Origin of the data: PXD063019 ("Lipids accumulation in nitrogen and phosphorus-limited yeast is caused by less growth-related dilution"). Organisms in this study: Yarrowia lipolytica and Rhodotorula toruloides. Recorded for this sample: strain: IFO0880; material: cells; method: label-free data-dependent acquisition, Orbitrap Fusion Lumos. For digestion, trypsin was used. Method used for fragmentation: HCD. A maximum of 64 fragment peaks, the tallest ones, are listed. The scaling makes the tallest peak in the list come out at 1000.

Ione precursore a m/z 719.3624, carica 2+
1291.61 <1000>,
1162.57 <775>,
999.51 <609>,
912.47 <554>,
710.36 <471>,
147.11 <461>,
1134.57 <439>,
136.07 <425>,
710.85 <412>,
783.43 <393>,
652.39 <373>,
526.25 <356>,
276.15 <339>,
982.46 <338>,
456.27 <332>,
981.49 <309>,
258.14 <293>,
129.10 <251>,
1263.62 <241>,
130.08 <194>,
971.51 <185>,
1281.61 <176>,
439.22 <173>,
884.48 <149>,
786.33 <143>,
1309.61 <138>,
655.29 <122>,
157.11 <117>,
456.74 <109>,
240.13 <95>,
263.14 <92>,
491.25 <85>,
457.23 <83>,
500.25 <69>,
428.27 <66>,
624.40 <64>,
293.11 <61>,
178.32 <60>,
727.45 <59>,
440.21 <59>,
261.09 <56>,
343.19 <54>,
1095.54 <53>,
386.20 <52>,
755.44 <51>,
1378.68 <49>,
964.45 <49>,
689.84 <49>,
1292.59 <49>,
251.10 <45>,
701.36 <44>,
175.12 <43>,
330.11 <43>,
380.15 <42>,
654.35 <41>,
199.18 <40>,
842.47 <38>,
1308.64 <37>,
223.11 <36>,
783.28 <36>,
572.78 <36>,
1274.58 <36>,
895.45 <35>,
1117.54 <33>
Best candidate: RWLPVMESYEK 99%
Chemical formula: C66H100N16O18S; Calculated mass: 1436.7122 Da; Mass error: -1.4 ppm; Share of listed intensity explained: 89%; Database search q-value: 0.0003; Precursor neutral mass: 1436.710 Da
Identified fragments: y1 = 147.11, y2 = 276.15, y3 = 439.22, y4 = 526.25, y5 = 655.29, y6 = 786.33, y8 = 982.46, y9 = 1095.54, y10 = 1281.61, b2 = 343.19, b3 = 456.27, b5 = 652.39, b6 = 783.43, b7 = 912.47, b7^2 = 456.74, b8 = 999.51, b8^2 = 500.25, b9 = 1162.57, b10 = 1291.61, y1-H2O = 129.10, y1-NH3 = 130.08, y2-H2O = 258.14, y8-H2O = 964.45, b7-NH3 = 895.45, b8-H2O = 981.49, b8-H2O^2 = 491.25, b9-H2O^2 = 572.78, b10-NH3 = 1274.58, a3 = 428.27, a5 = 624.40, a6 = 755.44, a7 = 884.48, a8 = 971.51, a9 = 1134.57, a10 = 1263.62, p-H2O^2 = 710.36, p-NH3^2 = 710.85, int. SY-CO = 223.11, int. SY = 251.10, int. ME = 261.09, int. YE = 293.11, int. ESY = 380.15, imm. Y = 136.07